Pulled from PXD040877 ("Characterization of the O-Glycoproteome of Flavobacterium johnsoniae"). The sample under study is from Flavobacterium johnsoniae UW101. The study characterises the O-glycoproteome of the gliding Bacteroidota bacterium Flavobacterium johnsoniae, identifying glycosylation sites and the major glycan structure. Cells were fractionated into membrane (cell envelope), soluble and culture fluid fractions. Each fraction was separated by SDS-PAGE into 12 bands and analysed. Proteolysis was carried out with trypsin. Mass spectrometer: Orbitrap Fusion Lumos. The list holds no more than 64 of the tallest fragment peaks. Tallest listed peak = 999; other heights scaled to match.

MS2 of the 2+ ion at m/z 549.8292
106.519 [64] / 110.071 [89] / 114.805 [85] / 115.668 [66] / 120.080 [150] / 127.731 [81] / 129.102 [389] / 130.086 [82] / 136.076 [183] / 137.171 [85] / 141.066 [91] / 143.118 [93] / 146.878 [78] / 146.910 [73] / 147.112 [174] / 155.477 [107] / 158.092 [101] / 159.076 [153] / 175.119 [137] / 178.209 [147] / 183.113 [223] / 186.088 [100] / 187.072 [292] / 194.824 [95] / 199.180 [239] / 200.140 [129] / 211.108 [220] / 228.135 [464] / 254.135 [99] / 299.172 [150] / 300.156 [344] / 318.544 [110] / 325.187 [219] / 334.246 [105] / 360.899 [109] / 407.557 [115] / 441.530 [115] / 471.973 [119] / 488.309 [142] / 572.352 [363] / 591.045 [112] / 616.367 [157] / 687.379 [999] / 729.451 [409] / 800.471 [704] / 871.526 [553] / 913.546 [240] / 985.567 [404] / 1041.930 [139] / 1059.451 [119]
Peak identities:
y1	147.112
y4	488.309
y5	616.367
y6	729.451
y8	871.526
y9	985.567
b2	228.135
b3	299.172
y1-H2O	129.102
y1-NH3	130.086
b2-NH3	211.108
a2	200.140
Proposed peptides:
- INAALQELVK - very strong
Modified residues: none
Molecular formula: C49H87N13O15
Calculated monoisotopic mass: 1097.6445 Da
Precursor mass error: -0.6 ppm
Explained intensity: 33%
Bond coverage: 7 of 9
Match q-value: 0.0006
Protein: Dienelactone hydrolase (Fjoh_4659, A5FAV7)
Species: Flavobacterium johnsoniae
Neutral mass: 1097.644 Da
Order not shown by the fragments: E7-V9